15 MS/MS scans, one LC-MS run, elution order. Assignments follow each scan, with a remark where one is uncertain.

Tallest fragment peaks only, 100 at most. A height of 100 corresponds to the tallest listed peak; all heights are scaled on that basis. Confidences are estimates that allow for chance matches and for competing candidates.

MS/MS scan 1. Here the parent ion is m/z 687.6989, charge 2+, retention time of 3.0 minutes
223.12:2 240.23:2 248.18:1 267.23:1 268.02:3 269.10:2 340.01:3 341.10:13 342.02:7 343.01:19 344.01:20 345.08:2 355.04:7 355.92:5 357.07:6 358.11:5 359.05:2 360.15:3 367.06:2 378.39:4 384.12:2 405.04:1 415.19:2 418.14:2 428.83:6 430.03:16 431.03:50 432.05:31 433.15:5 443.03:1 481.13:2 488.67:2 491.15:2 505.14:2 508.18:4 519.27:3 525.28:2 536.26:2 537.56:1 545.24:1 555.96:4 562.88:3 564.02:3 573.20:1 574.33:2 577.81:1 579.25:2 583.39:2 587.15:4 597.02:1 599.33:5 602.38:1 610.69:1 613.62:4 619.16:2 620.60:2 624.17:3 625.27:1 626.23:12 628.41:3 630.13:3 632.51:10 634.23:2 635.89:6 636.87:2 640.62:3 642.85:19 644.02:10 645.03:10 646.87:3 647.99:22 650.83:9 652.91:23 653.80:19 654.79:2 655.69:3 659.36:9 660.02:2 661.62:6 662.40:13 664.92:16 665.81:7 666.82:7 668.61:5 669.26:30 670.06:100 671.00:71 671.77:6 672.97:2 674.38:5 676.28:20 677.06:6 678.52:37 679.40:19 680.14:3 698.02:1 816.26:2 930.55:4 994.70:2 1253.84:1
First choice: not identified

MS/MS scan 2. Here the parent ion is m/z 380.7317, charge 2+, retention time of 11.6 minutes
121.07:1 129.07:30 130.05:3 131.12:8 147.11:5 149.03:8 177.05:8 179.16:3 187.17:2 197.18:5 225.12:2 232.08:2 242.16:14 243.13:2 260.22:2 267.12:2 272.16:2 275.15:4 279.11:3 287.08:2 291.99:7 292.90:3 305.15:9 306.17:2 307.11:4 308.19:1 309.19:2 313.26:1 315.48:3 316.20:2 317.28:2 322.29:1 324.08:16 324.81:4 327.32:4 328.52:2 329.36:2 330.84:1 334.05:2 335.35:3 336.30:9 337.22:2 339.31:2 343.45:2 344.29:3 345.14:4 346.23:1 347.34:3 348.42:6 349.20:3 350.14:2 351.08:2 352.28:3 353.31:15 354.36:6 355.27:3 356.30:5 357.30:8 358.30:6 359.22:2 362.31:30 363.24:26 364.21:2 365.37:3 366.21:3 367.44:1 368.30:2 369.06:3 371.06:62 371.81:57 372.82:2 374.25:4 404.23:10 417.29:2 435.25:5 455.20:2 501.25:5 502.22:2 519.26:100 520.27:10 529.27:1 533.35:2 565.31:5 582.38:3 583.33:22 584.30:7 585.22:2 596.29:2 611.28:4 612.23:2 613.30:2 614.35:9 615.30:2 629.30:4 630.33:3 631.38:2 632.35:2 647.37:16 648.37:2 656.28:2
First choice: LKDGSIK [0.90]
Share of listed intensity explained: 33%
Annotated peaks: 129.07 -> y1-H2O; 147.11 -> y1; 225.12 -> b2-NH3; 242.16 -> b2; 324.08 -> y6 2+; 357.30 -> b3; 404.23 -> y4; 519.26 -> y5; 520.27 -> y5 iso1; 596.29 -> b6-H2O; 614.35 -> b6; 615.30 -> b6 iso1; 647.37 -> y6; 648.37 -> y6 iso1

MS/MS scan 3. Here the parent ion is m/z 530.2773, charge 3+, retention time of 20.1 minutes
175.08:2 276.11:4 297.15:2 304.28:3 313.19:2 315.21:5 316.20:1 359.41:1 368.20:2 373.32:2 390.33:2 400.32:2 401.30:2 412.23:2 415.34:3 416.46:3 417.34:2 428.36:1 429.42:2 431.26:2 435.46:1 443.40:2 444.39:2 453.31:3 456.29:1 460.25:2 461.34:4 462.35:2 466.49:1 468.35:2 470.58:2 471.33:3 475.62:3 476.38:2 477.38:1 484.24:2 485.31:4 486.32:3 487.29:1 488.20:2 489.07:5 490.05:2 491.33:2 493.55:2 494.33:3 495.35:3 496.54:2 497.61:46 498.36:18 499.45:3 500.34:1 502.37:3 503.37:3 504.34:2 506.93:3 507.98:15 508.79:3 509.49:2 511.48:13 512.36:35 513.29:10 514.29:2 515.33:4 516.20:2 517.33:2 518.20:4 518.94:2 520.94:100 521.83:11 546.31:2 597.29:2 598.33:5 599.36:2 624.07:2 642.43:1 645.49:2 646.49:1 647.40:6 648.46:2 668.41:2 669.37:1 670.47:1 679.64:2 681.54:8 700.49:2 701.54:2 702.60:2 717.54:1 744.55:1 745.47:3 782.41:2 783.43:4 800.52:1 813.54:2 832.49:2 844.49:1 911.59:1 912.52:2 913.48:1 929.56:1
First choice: not identified

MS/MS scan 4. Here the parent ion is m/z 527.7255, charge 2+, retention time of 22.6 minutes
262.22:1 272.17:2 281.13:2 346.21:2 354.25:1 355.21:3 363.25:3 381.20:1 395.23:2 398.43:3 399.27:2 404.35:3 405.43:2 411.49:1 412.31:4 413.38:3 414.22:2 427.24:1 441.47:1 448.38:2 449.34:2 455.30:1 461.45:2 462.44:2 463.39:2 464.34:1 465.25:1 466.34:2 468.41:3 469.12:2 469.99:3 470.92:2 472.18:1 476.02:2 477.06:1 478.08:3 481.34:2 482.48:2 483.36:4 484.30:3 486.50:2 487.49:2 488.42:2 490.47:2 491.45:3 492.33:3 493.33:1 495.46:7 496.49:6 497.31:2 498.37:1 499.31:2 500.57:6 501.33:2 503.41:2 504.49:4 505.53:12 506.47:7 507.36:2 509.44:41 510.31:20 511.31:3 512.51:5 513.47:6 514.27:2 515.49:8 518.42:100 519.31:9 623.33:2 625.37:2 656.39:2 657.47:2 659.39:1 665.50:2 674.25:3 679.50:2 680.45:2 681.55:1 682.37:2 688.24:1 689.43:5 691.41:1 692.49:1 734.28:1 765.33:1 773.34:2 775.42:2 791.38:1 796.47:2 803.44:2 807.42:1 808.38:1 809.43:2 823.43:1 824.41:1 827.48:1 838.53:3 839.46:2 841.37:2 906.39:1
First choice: EENGDFTSR [0.90]
Share of listed intensity explained: 28% | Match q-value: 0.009
Annotated peaks: 355.21 -> b3-H2O; 363.25 -> y3; 492.33 -> y4-H2O; 518.42 -> prec-H2O 2+; 674.25 -> b6-H2O

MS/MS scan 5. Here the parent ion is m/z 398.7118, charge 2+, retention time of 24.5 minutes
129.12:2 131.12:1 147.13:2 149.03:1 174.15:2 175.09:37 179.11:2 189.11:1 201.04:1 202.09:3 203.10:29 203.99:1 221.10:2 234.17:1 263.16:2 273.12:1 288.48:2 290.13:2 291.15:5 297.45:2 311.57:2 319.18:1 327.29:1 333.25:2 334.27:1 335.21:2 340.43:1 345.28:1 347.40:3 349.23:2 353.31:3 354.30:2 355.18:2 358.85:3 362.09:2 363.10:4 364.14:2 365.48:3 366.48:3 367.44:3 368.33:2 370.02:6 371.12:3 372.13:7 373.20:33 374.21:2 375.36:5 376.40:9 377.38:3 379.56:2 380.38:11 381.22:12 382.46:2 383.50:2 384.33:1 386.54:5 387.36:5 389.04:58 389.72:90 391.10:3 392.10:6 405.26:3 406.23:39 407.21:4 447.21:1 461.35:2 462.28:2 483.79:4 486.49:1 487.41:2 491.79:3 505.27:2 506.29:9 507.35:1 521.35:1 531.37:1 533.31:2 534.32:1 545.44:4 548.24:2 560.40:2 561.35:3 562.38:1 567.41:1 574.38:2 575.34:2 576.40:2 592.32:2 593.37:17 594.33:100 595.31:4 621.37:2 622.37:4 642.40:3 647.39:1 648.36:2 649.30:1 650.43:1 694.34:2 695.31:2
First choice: QIYTSGK [0.30] / other [0.70]
Annotated peaks: 291.15 -> y3; 389.72 -> prec-H2O 2+; 405.26 -> b3; 506.29 -> b4; 507.35 -> b4 iso1; 593.37 -> b5

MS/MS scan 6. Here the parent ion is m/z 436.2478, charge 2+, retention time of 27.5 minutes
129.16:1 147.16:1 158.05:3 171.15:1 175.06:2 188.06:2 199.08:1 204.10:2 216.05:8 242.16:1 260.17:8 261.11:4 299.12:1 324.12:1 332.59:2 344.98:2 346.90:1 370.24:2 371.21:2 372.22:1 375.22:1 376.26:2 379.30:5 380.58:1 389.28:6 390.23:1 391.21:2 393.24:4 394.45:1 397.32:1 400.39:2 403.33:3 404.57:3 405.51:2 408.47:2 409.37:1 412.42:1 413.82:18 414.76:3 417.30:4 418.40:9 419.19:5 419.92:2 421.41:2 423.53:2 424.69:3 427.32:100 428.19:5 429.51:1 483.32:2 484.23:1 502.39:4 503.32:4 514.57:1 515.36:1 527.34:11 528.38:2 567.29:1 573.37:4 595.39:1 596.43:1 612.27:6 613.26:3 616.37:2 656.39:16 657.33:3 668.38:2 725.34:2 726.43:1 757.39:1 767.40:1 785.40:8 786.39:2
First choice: NTEPLIGK [0.40] / other [0.60]
Annotated peaks: 188.06 -> a2; 216.05 -> b2; 379.30 -> y7 2+; 427.32 -> prec-H2O 2+; 527.34 -> y5; 528.38 -> y5 iso1; 656.39 -> y6; 657.33 -> y6 iso1; 668.38 -> b6

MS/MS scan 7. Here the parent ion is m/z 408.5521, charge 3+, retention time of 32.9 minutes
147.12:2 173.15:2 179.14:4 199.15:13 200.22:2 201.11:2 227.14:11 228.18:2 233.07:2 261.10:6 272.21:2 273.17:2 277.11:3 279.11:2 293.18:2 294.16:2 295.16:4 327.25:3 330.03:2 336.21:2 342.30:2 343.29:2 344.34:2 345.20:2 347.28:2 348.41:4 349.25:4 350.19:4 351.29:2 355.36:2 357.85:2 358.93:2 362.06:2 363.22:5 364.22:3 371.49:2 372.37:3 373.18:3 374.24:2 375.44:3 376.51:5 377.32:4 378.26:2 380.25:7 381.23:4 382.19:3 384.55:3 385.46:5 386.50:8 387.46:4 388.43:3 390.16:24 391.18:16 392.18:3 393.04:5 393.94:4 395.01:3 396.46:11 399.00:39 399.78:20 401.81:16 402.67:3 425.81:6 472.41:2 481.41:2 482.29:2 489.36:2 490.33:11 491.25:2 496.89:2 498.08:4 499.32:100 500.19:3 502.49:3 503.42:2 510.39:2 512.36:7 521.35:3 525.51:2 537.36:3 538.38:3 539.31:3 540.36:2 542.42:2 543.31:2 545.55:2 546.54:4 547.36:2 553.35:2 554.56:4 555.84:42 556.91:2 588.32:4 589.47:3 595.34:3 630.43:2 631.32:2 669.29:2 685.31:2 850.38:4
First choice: LIVDM[+15.9949]DFINK [0.70] / other [0.30]
Annotated peaks: 147.12 -> y1; 199.15 -> a2; 227.14 -> b2; 490.33 -> y8-H2O 2+; 499.32 -> y8 2+; 521.35 -> y4; 555.84 -> y9 2+; 588.32 -> b5; 850.38 -> b7

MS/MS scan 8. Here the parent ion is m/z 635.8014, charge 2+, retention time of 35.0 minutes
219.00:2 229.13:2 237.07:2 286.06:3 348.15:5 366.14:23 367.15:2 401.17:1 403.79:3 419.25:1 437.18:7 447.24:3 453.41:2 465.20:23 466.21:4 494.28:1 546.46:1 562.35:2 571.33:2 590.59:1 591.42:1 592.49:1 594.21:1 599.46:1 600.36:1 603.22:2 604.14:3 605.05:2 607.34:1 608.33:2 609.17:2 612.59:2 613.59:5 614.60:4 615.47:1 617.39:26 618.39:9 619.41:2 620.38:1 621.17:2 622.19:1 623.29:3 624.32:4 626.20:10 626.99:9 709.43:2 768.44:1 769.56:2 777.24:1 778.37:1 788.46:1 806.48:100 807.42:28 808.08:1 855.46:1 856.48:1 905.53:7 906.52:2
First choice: no peptide assigned

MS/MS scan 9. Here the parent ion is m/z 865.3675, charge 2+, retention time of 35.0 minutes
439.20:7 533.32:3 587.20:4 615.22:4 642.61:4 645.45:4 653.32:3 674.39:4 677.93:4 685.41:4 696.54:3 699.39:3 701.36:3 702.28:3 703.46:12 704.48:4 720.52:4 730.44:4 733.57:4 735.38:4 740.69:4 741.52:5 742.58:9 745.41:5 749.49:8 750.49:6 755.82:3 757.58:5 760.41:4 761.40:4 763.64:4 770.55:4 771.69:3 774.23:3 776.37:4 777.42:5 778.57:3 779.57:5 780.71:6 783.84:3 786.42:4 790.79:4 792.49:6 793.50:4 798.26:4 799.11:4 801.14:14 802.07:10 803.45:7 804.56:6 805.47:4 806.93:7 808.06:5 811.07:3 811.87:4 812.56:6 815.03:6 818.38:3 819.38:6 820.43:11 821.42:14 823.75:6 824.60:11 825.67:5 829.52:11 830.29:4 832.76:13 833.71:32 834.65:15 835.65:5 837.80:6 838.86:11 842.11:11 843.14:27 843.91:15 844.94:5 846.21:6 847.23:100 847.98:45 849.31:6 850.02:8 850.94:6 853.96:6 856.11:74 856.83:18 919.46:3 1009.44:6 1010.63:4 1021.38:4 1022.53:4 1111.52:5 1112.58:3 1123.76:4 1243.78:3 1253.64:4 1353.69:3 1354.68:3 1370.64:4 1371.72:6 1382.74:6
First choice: no peptide assigned

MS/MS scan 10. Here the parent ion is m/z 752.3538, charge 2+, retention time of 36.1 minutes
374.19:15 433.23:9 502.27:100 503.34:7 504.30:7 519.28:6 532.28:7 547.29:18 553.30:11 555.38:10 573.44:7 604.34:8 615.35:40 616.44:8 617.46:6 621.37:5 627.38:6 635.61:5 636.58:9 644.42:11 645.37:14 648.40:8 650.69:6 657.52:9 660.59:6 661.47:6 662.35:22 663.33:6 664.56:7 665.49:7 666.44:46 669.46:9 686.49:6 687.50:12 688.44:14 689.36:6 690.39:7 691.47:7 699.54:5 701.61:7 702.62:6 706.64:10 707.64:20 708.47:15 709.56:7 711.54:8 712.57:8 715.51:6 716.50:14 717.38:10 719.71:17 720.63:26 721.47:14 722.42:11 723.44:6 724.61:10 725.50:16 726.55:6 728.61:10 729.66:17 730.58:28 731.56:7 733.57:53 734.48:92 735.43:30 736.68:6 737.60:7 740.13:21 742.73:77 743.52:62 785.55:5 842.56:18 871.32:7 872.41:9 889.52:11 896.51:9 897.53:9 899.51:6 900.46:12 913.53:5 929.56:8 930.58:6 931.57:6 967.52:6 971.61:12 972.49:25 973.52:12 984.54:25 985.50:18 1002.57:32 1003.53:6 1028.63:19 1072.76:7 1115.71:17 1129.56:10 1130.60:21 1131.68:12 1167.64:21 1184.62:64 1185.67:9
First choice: unidentified

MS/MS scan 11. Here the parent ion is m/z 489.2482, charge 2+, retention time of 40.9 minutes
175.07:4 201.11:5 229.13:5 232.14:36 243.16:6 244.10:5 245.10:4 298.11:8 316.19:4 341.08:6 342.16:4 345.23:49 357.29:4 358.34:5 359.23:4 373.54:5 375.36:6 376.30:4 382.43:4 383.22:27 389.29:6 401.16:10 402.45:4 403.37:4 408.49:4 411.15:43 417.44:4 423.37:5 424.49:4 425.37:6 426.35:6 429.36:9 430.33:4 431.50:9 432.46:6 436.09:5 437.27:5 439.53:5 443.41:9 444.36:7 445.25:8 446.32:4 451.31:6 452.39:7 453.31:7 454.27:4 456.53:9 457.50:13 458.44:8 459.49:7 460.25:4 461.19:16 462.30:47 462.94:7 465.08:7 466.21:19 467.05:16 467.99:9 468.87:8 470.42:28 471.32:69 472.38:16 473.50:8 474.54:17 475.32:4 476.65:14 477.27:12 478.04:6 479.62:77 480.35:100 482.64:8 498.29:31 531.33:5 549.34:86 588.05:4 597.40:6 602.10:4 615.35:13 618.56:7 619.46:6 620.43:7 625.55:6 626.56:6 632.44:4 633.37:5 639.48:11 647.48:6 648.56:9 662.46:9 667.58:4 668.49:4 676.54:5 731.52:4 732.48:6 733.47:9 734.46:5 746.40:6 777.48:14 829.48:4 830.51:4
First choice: unidentified

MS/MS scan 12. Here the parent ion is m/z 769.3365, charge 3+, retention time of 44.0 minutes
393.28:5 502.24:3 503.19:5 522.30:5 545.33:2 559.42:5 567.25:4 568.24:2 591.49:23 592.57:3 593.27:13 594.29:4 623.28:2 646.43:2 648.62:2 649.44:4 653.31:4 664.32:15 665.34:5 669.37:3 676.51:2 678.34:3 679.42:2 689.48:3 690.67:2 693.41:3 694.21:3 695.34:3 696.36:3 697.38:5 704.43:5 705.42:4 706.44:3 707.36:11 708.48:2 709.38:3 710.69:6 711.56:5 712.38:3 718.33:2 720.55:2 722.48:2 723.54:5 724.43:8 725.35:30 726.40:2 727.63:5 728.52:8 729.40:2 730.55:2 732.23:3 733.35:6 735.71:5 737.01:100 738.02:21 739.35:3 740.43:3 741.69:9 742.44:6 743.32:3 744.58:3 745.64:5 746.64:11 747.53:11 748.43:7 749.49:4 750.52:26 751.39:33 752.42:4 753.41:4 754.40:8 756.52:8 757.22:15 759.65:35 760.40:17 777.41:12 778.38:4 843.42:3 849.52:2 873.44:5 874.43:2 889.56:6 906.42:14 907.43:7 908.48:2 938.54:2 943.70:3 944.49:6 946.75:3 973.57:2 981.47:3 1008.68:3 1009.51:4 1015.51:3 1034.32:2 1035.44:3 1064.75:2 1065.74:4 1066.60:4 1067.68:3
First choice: unassigned

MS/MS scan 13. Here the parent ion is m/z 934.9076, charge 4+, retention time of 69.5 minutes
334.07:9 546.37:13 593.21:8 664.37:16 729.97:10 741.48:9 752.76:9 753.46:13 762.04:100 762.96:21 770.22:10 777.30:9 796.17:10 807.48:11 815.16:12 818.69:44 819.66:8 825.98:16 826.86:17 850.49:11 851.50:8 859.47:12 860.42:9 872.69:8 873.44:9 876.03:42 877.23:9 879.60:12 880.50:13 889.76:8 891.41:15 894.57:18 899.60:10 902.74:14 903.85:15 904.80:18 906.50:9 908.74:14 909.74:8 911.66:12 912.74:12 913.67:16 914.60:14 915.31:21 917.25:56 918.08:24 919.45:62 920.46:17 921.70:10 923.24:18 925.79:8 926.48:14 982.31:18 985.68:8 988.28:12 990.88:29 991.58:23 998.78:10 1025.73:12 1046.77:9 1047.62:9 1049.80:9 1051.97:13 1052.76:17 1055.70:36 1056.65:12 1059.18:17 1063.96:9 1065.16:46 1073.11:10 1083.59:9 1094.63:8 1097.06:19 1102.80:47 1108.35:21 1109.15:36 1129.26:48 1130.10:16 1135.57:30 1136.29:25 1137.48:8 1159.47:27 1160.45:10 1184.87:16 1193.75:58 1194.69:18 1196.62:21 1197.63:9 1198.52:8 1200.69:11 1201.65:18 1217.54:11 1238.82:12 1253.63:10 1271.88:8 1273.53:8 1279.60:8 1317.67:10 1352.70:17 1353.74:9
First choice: no peptide assigned

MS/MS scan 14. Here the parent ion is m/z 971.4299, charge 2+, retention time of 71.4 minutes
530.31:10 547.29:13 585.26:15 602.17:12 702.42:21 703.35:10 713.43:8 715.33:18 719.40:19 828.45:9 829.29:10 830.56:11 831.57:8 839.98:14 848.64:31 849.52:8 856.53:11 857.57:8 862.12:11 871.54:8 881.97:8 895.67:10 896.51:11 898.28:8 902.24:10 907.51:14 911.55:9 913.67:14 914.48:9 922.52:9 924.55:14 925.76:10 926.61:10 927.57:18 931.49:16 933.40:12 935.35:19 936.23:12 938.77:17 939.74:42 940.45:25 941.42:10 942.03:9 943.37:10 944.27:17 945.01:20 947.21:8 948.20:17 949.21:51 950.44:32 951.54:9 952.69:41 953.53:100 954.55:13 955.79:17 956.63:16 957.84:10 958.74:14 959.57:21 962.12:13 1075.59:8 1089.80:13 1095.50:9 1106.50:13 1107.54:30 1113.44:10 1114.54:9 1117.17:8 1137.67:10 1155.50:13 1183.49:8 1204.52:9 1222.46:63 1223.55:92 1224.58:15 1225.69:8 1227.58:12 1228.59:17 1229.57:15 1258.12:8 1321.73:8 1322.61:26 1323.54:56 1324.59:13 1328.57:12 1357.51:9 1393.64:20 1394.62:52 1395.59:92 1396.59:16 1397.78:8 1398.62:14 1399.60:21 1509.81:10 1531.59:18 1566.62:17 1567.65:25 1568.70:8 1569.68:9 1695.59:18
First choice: no reliable match

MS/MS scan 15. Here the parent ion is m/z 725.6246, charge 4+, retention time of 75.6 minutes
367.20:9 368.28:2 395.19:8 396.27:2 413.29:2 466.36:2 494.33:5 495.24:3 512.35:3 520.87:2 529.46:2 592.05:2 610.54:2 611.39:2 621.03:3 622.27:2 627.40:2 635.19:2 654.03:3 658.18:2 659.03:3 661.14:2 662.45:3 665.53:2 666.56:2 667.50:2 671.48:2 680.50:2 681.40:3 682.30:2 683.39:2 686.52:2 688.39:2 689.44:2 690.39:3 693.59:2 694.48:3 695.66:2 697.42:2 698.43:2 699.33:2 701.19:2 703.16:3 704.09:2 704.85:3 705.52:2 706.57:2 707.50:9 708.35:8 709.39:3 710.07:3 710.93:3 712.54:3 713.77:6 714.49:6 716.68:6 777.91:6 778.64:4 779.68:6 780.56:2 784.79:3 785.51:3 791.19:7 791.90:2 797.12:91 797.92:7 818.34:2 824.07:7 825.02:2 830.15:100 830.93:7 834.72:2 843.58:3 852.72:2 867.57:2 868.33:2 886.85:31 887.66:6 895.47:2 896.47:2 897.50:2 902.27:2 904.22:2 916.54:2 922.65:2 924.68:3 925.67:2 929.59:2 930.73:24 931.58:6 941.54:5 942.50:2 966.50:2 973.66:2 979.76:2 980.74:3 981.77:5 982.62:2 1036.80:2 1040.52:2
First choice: EIGIVGGSNNVSSQIENQLADIDKDRK [0.95]
Share of listed intensity explained: 48% | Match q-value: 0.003
Annotated peaks: 413.29 -> b4; 512.35 -> b5; 797.12 -> y22 3+; 830.15 -> y23 3+; 886.85 -> y15 2+ or y25 3+; 930.73 -> y16 2+; 941.54 -> b10; 942.50 -> b10 iso1

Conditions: The origin of the sample is Clostridioides difficile 630. The study establishes 15N metabolic labeling for relative protein quantification in Clostridioides difficile 630Δerm. Cytosolic proteomes of cells grown in complex medium (BHI) and two minimal media (CDMM, CDCM), harvested in late exponential and early stationary phase in biological triplicates, were spiked with a 15N-labelled heavy standard and compared with label-free quantification (NSAF, LFQ). Recorded for this sample: strain: 630Δerm; material: cells; extract: cytosolic protein fraction; medium: brain heart infusion (BHI) complex medium; time: early stationary phase; internal standard: 15N-labelled cells grown on 15N-CDCM. The peptides result from digestion with trypsin. Instrument: LTQ Orbitrap Velos, CID. Low-resolution MS/MS; allow 0.5 m/z on fragment masses.